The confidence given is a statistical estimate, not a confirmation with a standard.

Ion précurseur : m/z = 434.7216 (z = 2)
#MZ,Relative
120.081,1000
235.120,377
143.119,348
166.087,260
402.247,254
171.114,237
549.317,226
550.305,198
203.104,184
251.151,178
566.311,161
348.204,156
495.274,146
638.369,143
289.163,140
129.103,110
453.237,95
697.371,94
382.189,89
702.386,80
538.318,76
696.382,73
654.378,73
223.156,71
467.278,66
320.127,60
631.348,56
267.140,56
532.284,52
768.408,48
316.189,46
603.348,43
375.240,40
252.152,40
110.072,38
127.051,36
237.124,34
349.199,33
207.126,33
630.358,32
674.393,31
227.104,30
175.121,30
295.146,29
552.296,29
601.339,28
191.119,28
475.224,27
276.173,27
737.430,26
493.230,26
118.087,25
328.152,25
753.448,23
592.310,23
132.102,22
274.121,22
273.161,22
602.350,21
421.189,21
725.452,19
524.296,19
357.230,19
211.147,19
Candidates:
#1 GDFFLGGR: 98%
Elemental formula: C40H57N11O11; Calculated monoisotopic mass: 867.4239 Da; Precursor mass error: +5.5 ppm; Cleavages seen: 5 of 7; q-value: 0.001; From protein: Solute:Na+ symporter, SSS family (SAMN02745219_02828, A0A1M6KAJ2); Residues: 28-35; Measured neutral mass: 867.429 Da; Specificity: one end was not made by the enzyme; Order taken from the database: G1-D2
Ions assigned: imm. F 120.081, y1 175.121, y3 289.163, b3 320.127, y4 402.247, y5-NH3 532.284, y5 549.317, y6 696.382

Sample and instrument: Species of origin: Desulfofundulus sp. TPOSR. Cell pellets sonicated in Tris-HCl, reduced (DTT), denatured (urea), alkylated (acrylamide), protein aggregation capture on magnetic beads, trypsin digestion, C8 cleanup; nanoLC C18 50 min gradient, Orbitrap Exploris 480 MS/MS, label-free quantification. Sample details: strain: TPOSR (DSM 110707); genome: GCF_011393055.1; material: cells; time: mid-exponential phase. Proteins were subjected to digestion with trypsin. MS/MS on Orbitrap Exploris 480, fragmentation by HCD.